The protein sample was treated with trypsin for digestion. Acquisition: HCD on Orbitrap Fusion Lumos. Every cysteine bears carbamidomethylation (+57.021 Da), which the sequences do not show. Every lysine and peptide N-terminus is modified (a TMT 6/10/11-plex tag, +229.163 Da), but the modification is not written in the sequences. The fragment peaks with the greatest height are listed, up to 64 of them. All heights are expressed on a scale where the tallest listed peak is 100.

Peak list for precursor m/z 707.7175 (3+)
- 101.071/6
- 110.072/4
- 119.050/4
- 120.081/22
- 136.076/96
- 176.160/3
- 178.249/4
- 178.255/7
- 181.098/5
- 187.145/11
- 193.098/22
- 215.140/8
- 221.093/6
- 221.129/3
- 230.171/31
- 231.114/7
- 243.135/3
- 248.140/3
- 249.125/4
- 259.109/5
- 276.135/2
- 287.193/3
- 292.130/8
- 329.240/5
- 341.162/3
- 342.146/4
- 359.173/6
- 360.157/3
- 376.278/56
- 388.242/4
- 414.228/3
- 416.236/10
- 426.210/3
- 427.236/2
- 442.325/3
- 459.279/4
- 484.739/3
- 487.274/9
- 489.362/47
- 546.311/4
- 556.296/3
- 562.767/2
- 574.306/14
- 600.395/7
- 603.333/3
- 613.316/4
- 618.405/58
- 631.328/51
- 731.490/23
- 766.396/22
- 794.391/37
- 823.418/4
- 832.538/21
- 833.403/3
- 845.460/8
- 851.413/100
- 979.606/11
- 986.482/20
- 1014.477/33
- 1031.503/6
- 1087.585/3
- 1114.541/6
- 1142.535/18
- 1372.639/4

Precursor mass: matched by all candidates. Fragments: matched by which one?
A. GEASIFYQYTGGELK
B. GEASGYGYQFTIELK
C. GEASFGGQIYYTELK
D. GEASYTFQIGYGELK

B, namely GEASGYGYQFTIELK. Matched b and y ions by option: 7 for A, 15 for B, 7 for C and 7 for D.

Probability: 99%
Fragment annotation:
Q immonium	101.071
F immonium	120.081
Y immonium	136.076
internal-TI-CO	187.145
internal-GY-CO	193.098
internal-TI	215.140
internal-GY	221.093
internal-FT-CO	221.129
cleaved tag	230.171
internal-FT-H2O	231.114
internal-IE	243.135
internal-QF-CO	248.140
internal-FT	249.125
internal-QF	276.135
b1	287.193
internal-YQ	292.130
y1	376.278
a2	388.242
b2	416.236
a3	459.279
b3	487.274
y2	489.362
a4	546.311
b4-H2O	556.296
b4	574.306
y3-H2O	600.395
a5	603.333
b5-H2O	613.316
y3	618.405
b5	631.328
y4	731.490
a6	766.396
b6	794.391
a7	823.418
y5	832.538
b7-H2O	833.403
b7	851.413
y6	979.606
a8	986.482
b8	1014.477
a9	1114.541
b9	1142.535
b11-H2O	1372.639